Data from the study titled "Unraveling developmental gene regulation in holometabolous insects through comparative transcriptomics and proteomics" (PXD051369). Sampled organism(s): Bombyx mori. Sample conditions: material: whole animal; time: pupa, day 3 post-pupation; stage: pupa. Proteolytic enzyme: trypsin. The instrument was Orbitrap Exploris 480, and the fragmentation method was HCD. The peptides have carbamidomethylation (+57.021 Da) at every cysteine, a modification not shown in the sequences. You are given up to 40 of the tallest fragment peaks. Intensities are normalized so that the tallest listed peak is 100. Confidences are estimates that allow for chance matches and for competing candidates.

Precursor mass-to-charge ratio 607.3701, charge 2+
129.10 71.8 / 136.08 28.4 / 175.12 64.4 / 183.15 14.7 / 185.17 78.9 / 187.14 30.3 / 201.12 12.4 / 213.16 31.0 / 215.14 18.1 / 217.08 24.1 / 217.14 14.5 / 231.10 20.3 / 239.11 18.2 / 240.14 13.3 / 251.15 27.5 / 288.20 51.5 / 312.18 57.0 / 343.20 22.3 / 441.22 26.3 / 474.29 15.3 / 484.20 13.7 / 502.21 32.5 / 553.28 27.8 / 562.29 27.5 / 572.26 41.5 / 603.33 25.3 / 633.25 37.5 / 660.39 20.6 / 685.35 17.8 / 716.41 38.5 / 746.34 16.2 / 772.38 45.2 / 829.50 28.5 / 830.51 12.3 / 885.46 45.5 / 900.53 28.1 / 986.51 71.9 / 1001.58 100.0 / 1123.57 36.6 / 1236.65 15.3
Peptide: LVTALLEWIR [99%]
Formula: C58H96N14O14 | Calculated monoisotopic mass: 1212.7230 Da | Neutral mass: 1212.726 Da
Ion assignments: 175.12 -> y1, 185.17 -> a2, 213.16 -> b2, 288.20 -> y2, 474.29 -> y3, 603.33 -> y4, 716.41 -> y5, 829.50 -> y6, 900.53 -> y7, 1001.58 -> y8